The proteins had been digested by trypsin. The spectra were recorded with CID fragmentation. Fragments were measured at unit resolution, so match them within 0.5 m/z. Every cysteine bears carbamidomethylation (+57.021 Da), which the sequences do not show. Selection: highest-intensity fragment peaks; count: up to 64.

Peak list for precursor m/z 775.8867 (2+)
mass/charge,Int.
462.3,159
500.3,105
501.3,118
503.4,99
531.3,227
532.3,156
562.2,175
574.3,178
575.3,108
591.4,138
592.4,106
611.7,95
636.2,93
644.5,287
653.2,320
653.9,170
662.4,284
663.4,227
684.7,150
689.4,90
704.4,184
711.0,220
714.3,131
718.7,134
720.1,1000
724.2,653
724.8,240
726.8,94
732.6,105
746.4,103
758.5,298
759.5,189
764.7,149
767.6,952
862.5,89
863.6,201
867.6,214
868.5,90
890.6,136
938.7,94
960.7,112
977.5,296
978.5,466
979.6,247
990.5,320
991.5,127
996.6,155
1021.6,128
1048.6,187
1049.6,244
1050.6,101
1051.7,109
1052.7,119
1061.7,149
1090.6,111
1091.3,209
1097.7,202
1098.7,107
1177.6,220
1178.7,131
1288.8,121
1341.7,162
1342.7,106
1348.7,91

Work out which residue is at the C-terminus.
Arginine, symbol R.

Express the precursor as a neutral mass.
M = (m/z − 1.00728) × 2 = 1549.759 Da.

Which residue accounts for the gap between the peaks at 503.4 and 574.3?
Subtraction gives 70.9, which matches the residue mass of alanine (A) (71.0).

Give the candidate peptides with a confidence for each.
* VFQQADSLMNELR 0.99

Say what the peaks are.
503.4 = b4+; 531.3 = y4+; 574.3 = b5+; 653.2 = y11++; 662.4 = y5+; 689.4 = b6+; 862.5 = y7+; 977.5 = y8+; 1048.6 = y9+

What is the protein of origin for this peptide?
Amicoumacin kinase (amiN, O34640), residues 178 to 190.

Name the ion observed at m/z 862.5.
m/z 862.5 is labelled y7+, which refers to the last 7 residues (SLMNELR), charge 1+.

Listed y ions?
y4, y5, y7, y8, y9 and y11.